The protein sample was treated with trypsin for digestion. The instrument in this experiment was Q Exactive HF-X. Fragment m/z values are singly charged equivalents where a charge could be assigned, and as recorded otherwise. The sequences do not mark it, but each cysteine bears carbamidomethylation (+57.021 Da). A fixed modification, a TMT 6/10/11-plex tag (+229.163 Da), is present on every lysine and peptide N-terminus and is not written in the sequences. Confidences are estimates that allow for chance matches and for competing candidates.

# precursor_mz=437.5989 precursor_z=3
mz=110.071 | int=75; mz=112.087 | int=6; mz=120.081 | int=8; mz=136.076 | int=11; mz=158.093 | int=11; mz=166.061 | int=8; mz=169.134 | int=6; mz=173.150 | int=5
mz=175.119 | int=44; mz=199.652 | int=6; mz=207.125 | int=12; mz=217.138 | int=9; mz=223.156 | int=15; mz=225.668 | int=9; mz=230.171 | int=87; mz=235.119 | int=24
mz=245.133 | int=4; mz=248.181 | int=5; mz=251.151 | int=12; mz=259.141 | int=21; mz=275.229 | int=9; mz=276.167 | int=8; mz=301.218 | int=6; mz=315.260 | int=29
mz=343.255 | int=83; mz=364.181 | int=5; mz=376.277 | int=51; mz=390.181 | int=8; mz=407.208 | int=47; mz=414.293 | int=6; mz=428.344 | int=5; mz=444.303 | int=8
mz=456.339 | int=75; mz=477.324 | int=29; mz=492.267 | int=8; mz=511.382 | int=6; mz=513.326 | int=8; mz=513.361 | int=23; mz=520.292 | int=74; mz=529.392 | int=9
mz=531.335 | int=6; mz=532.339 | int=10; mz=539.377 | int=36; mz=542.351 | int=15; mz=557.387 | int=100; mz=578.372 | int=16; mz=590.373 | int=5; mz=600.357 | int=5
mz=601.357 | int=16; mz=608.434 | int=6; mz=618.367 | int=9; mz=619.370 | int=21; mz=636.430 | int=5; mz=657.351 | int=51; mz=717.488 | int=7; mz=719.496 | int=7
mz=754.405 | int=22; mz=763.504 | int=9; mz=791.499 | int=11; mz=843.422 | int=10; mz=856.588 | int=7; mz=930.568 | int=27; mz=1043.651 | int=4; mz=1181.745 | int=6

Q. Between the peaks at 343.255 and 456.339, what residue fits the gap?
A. The residue matching the gap of 113.084 is leucine or isoleucine (L/I), residue mass 113.084.

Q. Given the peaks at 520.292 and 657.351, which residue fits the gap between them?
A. Measured gap 137.059 versus residue mass 137.059: a match to histidine (H).

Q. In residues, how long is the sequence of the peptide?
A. Number of residues: 9.

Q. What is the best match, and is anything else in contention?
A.
* ILTPHIMTR, probability 99%

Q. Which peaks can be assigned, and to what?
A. 110.071 [immonium H], 112.087 [immonium R-NH3], 158.093 [y1-NH3], 175.119 [y1], 207.125 [int(PH-CO)], 217.138 [int(IM-CO)], 223.156 [int(HI-CO)], 230.171 [whole tag], 235.119 [int(PH)], 245.133 [int(IM)], 251.151 [int(HI)], 259.141 [y2-NH3], 276.167 [y2], 315.260 [a1], 343.255 [b1], 390.181 [y3-NH3], 407.208 [y3], 428.344 [a2], 456.339 [b2], 520.292 [y4], 529.392 [a3], 539.377 [b3-H2O], 557.387 [b3], 636.430 [b4-H2O], 657.351 [y5], 754.405 [y6], 763.504 [a5], 791.499 [b5]